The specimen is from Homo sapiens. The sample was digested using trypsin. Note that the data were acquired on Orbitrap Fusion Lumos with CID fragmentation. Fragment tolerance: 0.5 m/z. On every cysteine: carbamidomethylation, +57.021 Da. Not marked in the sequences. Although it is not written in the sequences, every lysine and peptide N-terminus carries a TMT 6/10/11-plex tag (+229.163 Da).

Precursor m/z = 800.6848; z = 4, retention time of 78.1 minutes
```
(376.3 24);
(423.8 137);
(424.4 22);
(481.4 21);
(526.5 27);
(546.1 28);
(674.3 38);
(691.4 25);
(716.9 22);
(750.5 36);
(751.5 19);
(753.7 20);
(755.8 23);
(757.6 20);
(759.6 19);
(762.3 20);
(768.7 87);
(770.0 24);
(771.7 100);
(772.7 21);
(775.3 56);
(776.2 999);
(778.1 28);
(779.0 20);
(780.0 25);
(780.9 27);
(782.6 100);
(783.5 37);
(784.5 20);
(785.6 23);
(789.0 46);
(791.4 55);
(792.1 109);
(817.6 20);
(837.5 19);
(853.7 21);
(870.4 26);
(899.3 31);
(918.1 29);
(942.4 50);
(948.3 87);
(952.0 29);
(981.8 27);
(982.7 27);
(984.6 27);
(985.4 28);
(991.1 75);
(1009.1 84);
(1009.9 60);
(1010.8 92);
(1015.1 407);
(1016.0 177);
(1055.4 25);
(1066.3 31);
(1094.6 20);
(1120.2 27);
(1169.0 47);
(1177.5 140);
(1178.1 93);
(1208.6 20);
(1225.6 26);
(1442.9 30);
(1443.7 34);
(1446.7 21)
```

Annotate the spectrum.
y1 376.3
y3²⁺ 423.8
y4²⁺ 481.4
b5 750.5
b5 iso1 751.5
y14-H2O³⁺ 782.6
b6 837.5
y8²⁺ 853.7
y9²⁺ 918.1
y19³⁺ 948.3
b14²⁺ 991.1
y11²⁺ 1010.8
b16²⁺ 1120.2
b17²⁺ 1177.5

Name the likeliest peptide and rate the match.
QFSSASSQQGQEEKEEDLKK
Certainty: 0.99

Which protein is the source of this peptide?
Translation initiation factor eIF2B subunit gamma (EIF2B3, Q9NR50), residues 236 to 255.

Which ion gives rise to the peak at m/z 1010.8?
You are looking at y11²⁺ at m/z 1010.8, which corresponds to the last 11 residues (GQEEKEEDLKK), charge 2+.

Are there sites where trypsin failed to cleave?
2, namely after K14 and K19.